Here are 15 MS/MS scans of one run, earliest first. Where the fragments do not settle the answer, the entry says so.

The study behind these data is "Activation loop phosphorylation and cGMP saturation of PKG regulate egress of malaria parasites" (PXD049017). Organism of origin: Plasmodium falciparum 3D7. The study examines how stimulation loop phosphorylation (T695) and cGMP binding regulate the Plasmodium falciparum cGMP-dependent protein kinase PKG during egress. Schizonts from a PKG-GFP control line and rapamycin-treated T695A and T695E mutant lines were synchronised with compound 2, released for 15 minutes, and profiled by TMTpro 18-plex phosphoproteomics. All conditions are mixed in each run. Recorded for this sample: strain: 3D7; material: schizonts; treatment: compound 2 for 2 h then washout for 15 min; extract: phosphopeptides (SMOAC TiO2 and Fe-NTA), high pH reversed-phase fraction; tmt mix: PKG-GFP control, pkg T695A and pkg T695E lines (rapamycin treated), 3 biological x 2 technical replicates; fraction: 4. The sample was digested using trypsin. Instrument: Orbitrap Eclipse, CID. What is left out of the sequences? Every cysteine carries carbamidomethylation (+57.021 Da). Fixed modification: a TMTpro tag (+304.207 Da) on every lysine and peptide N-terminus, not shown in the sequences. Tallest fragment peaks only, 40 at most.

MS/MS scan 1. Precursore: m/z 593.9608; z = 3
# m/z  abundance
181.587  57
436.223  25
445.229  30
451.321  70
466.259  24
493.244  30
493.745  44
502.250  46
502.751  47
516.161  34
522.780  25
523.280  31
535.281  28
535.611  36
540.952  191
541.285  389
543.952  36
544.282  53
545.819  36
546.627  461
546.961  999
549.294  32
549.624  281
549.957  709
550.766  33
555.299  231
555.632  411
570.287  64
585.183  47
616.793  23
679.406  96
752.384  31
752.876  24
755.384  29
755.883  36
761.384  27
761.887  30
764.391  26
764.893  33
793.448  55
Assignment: YTS(ph)NHNNNK (60%); or YT(ph)SNHNNNK (30%)
The fragments leave the site open.
Marked peaks (best match): 451.321: y1; 679.406: y3; 793.448: y4; 522.780: y6(2+); 752.384: b4-98; 445.229: b5-98(2+); 502.250: b6-98(2+); 502.751: b6-98(2+) M+1; 523.280: y6(2+) M+1

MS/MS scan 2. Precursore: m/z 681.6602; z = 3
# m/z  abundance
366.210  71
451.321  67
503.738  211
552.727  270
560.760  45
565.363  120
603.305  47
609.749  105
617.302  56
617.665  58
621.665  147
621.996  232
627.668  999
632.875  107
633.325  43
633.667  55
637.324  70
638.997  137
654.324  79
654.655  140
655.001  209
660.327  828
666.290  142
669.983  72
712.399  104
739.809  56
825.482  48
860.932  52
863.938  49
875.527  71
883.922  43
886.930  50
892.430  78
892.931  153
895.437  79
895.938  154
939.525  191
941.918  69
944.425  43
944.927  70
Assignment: NRSS(ph)CDNIM(ox)NK (55%); or NRS(ph)SCDNIM(ox)NK (45%)
The fragments leave the site open.
Marked peaks (best match): 451.321: y1; 565.363: y2; 712.399: y3; 825.482: y4; 939.525: y5; 552.727: b6(2+); 609.749: b7(2+); 666.290: b8(2+); 739.809: b9(2+); 875.527: y5-64; 366.210: b4-98(2+); 503.738: b6-98(2+); 560.760: b7-98(2+); 617.302: b8-98(2+); 660.327: precursor-64(3+)

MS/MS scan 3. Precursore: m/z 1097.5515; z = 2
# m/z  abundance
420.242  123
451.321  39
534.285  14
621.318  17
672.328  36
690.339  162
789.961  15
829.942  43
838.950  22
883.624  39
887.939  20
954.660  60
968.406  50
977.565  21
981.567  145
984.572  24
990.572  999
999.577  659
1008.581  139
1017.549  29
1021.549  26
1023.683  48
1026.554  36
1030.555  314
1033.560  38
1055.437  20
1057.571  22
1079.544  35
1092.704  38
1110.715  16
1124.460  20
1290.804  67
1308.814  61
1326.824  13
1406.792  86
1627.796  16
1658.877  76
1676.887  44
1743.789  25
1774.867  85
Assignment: DGGSS(ph)PTSS(ph)AKK (60%); or DGGSS(ph)PTS(ph)SAKK (25%); or DGGSS(ph)PT(ph)SSAKK (10%)
The fragments leave the site open.
Marked peaks (best match): 451.321: y1; 883.624: y2; 954.660: y3; 1406.792: y7; 1774.867: y11; 887.939: y11(2+); 420.242: b1; 534.285: b3; 621.318: b4; 1743.789: b11; 1023.683: y4-98; 1110.715: y5-98; 1308.814: y7-98; 1676.887: y11-98; 838.950: y11-98(2+); 690.339: b5-98; 968.406: b7-18; 1055.437: b8-18

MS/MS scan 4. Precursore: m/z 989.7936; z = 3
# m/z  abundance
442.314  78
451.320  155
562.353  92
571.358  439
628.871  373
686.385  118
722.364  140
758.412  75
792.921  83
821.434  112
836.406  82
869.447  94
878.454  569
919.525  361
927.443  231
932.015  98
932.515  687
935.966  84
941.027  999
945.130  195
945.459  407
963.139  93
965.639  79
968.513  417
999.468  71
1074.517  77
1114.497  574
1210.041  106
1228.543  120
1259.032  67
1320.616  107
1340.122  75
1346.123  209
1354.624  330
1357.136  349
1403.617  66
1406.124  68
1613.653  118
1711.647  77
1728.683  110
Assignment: NSSENYDNGS(ph)GSDDEEKK (90%); or NSSENYDNGSGS(ph)DDEEKK (10%)
The fragments leave the site open.
Stretches of unproven order: N1-E4, G9-S10, G11-S12
Marked peaks (best match): 451.320: y1; 442.314: y2(2+); 571.358: y4(2+); 628.871: y5(2+); 686.385: y6(2+); 758.412: y8(2+); 927.443: y11(2+); 722.364: b4; 836.406: b5; 999.468: b6; 1114.497: b7; 1228.543: b8; 1711.647: b13; 1259.032: b17(2+); 562.353: y4-18(2+); 792.921: y9-98(2+); 821.434: y10-98(2+); 878.454: y11-98(2+); 935.966: y12-98(2+); 1074.517: y14-98(2+); 1613.653: b13-98; 1728.683: b14-98; 1210.041: b17-98(2+)

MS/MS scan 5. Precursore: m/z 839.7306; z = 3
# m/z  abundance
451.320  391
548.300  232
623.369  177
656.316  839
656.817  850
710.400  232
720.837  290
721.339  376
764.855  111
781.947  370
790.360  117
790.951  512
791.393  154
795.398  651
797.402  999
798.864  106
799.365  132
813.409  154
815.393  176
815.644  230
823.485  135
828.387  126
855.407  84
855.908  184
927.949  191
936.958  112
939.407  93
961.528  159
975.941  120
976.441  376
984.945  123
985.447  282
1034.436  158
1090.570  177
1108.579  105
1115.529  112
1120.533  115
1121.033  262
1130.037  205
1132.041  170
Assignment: NETRNNYDESS(ph)LSGDK (70%); or NETRNNYDES(ph)SLSGDK (20%)
The fragments leave the site open.
Marked peaks (best match): 451.320: y1; 623.369: y3; 710.400: y4; 823.485: y5; 985.447: y14(2+); 548.300: b2; 656.316: b8(2+); 720.837: b9(2+); 1108.579: y8-98; 976.441: y14-18(2+); 798.864: b11-98(2+); 855.407: b12-98(2+); 984.945: b15-98(2+); 656.817: b8(2+) M+1; 721.339: b9(2+) M+1; 799.365: b11-98(2+) M+1

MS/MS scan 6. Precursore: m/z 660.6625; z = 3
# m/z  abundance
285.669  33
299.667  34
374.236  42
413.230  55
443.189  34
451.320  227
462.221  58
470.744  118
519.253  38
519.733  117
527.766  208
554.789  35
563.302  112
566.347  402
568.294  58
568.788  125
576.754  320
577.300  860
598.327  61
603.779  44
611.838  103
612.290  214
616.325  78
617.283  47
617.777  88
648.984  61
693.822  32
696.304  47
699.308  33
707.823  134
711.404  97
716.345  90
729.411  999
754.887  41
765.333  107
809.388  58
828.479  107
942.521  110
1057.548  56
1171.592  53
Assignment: S(ph)SHINDNVYDK (95%)
Stretches of unproven order: S2-H3
Marked peaks: 451.320: y1; 566.347: y2; 729.411: y3; 828.479: y4; 942.521: y5; 1057.548: y6; 1171.592: y7; 754.887: y10(2+); 696.304: b3; 809.388: b4; 462.221: b5(2+); 519.733: b6(2+); 576.754: b7(2+); 707.823: b9(2+); 765.333: b10(2+); 598.327: b3-98; 299.667: b3-98(2+); 711.404: b4-98; 413.230: b5-98(2+); 470.744: b6-98(2+); 527.766: b7-98(2+); 577.300: b8-98(2+); 617.283: b8-18(2+); 617.777: b8-17(2+); 699.308: b9-17(2+); 716.345: b10-98(2+); 443.189: internal NDNV

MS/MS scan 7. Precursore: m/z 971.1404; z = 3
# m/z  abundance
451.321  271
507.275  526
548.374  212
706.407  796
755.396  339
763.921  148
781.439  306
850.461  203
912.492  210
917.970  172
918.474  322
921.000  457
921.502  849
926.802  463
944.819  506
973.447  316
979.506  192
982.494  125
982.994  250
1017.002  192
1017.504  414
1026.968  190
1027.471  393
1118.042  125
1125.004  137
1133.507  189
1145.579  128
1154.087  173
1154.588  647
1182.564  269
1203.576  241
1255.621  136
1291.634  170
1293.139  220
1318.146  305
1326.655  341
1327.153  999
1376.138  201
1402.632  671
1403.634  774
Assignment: SDSTYDNSLDKES(ph)SNEK (95%)
Stretches of unproven order: S1-D2, S3-D6, N7-D10, S14-E16
Marked peaks: 451.321: y1; 781.439: y4; 755.396: y7(2+); 507.275: b2; 973.447: b6; 1402.632: b10; 917.970: b11(2+); 982.494: b12(2+); 850.461: y5-98; 979.506: y6-98; 706.407: y7-98(2+); 763.921: y8-98(2+); 921.000: y11-98(2+); 1154.087: y15-98(2+); 1017.002: b13-98(2+); 918.474: b11(2+) M+1; 921.502: y11-98(2+) M+1; 982.994: b12(2+) M+1; 1017.504: b13-98(2+) M+1; 1403.634: b10 M+1

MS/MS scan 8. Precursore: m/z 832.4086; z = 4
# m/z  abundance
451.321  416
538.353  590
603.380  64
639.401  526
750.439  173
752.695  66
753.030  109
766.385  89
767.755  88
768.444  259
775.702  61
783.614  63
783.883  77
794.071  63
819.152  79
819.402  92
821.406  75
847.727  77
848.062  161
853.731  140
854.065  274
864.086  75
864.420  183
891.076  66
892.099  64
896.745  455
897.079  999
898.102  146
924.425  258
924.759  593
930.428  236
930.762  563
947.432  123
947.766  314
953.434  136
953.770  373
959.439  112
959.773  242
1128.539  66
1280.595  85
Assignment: KRTNIYDSDEES(ph)ESSEETSK (30%); or KRTNIYDS(ph)DEESESSEETSK (20%); or KRTNIYDSDEESES(ph)SEETSK (15%); or KRTNIYDSDEESESS(ph)EETSK (10%)
The fragments leave the site open.
Marked peaks (best match): 451.321: y1; 538.353: y2; 639.401: y3; 768.444: y4; 750.439: b7(2+); 1128.539: b13(2+); 752.695: b13(3+); 853.731: b16(3+); 896.745: b17(3+); 930.428: b18(3+); 959.439: b19(3+); 753.030: b13(3+) M+1; 854.065: b16(3+) M+1; 897.079: b17(3+) M+1; 930.762: b18(3+) M+1; 959.773: b19(3+) M+1

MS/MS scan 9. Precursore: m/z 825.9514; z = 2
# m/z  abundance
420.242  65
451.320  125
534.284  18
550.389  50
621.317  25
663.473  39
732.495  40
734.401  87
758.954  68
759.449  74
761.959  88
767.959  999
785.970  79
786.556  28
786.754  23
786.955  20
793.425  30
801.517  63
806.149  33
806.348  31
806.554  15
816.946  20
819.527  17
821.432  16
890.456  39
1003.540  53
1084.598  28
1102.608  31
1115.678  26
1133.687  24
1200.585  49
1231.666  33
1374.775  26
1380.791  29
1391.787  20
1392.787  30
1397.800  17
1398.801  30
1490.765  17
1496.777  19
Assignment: DNSISS(ph)IVK (98%)
Stretches of unproven order: none
Marked peaks: 451.320: y1; 550.389: y2; 663.473: y3; 1231.666: y8; 420.242: b1; 534.284: b2; 621.317: b3; 734.401: b4; 821.432: b5; 1200.585: b8; 732.495: y4-98; 819.527: y5-98; 1133.687: y8-98; 890.456: b6-98; 1003.540: b7-98; 1102.608: b8-98; 816.946: precursor-18(2+)

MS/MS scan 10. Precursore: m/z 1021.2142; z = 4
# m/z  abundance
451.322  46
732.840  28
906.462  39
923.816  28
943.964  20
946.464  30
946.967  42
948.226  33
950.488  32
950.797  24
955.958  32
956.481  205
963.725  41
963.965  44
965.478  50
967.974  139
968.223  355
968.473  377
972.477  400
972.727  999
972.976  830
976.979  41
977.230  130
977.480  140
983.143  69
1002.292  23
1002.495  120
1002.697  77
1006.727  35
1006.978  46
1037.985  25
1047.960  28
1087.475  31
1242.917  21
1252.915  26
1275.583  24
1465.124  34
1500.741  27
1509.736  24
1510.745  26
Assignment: TLNS(ph)CLLNECPHFSDS(ph)SNLEYRDEERK (20%); or TLNS(ph)CLLNECPHFSDSS(ph)NLEYRDEERK (10%); or T(ph)LNSCLLNECPHFSDS(ph)SNLEYRDEERK (10%); or TLNSCLLNECPHFS(ph)DS(ph)SNLEYRDEERK (5%)
The fragments leave the site open.
Marked peaks (best match): 451.322: y1; 906.462: y12-98(2+); 946.464: y12-18(2+); 963.965: y13-98(2+); 1047.960: y14-17(2+); 1037.985: b15-98(2+); 946.967: y12-18(2+) M+1

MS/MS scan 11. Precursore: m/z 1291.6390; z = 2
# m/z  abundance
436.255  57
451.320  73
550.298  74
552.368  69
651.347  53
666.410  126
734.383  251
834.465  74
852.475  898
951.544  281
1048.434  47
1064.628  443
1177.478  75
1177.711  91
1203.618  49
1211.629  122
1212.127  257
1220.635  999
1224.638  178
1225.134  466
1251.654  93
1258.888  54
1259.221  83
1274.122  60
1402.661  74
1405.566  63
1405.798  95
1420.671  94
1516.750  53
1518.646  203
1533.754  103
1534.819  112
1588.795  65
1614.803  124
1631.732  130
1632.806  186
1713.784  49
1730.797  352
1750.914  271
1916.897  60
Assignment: MNTT(ph)SEENNILVGENTK (85%); or MNTTS(ph)EENNILVGENTK (10%)
The fragments leave the site open.
Stretches of unproven order: S5-E6, G13-E14
Marked peaks (best match): 451.320: y1; 552.368: y2; 666.410: y3; 852.475: y5; 951.544: y6; 1064.628: y7; 1177.711: y8; 1405.798: y10; 1750.914: y13; 436.255: b1; 550.298: b2; 651.347: b3; 1048.434: b6; 1177.478: b7; 1405.566: b9; 1518.646: b10; 1631.732: b11; 1730.797: b12; 834.465: y5-18; 734.383: b4-98; 1420.671: b10-98; 1533.754: b11-98; 1713.784: b12-17

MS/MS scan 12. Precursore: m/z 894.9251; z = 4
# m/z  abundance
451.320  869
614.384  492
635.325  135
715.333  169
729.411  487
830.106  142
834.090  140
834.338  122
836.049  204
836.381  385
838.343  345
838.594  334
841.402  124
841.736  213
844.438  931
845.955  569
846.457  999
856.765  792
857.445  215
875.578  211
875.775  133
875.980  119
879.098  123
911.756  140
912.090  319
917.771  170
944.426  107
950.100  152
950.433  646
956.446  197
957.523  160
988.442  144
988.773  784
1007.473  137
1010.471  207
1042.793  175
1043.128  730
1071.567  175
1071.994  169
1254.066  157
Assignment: DINNIHEEIHS(ph)NNVESFENLDDYK (85%); or DINNIHEEIHSNNVES(ph)FENLDDYK (5%)
The fragments leave the site open.
Stretches of unproven order: D1-E8, I9-V14, S16-E18
Marked peaks (best match): 451.320: y1; 614.384: y2; 729.411: y3; 844.438: y4; 957.523: y5; 1071.567: y6; 635.325: b8(2+); 1007.473: b14(2+); 1071.994: b15(2+); 836.049: b18(3+); 911.756: b20(3+); 950.100: b21(3+); 988.442: b22(3+); 1042.793: b23(3+); 836.381: b18(3+) M+1; 912.090: b20(3+) M+1

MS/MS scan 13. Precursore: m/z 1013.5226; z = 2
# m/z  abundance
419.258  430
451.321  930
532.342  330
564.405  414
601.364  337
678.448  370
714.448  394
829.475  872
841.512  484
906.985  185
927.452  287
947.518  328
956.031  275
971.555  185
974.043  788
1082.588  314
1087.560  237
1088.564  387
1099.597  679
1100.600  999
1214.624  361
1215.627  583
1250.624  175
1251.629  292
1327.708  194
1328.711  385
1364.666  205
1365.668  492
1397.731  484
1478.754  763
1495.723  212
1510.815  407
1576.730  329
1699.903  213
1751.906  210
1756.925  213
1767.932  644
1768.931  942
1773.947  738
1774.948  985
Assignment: NIS(ph)IDEEYNLK (99%)
Stretches of unproven order: none
Marked peaks: 451.321: y1; 564.405: y2; 678.448: y3; 841.512: y4; 1099.597: y6; 1214.624: y7; 1327.708: y8; 419.258: b1; 532.342: b2; 927.452: b5; 601.364: b3-98; 714.448: b4-98; 829.475: b5-98; 1087.560: b7-98; 1250.624: b8-98; 1364.666: b9-98

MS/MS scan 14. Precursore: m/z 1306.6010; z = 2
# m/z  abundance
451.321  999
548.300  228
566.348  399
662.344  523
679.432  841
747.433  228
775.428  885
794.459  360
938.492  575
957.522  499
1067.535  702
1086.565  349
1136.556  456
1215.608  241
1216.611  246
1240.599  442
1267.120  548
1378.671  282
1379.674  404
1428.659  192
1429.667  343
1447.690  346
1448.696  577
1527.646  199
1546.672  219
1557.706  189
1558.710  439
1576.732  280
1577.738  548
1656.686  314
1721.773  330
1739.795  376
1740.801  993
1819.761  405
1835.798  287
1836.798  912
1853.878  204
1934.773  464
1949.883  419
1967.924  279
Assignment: NENIYES(ph)YEEYDIDK (99%)
Stretches of unproven order: N1-E2
Marked peaks: 451.321: y1; 566.348: y2; 679.432: y3; 794.459: y4; 957.522: y5; 1086.565: y6; 1215.608: y7; 1378.671: y8; 548.300: b2; 662.344: b3; 775.428: b4; 938.492: b5; 1067.535: b6; 1447.690: y9-98; 1576.732: y10-98; 1739.795: y11-98; 1819.761: y11-18; 1136.556: b7-98; 1428.659: b9-98; 1557.706: b10-98; 1835.798: b12-98; 747.433: a4; 1216.611: y7 M+1; 1379.674: y8 M+1; 1448.696: y9-98 M+1

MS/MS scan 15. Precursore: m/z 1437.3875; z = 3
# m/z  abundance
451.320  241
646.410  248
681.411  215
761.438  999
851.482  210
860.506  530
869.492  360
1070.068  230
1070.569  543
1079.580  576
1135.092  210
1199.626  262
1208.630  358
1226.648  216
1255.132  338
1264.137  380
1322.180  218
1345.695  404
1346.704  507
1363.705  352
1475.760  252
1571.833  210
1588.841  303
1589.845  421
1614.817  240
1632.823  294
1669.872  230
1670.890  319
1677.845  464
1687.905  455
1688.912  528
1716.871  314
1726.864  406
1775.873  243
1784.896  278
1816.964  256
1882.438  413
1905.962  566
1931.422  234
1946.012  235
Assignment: VLEDVGSNVEEIVQEEGPVAQEIVHEEVS(ph)TTEK (50%); or VLEDVGSNVEEIVQEEGPVAQEIVHEEVST(ph)TEK (35%)
The fragments leave the site open.
Marked peaks (best match): 451.320: y1; 681.411: y3; 646.410: b3; 761.438: b4; 860.506: b5; 1346.704: b10; 1475.760: b11; 1588.841: b12; 1687.905: b13; 851.482: y5-98; 1208.630: y8-98; 1345.695: y9-98; 1070.068: y17-98(2+); 1670.890: b13-17; 1070.569: y17-98(2+) M+1; 1589.845: b12 M+1; 1688.912: b13 M+1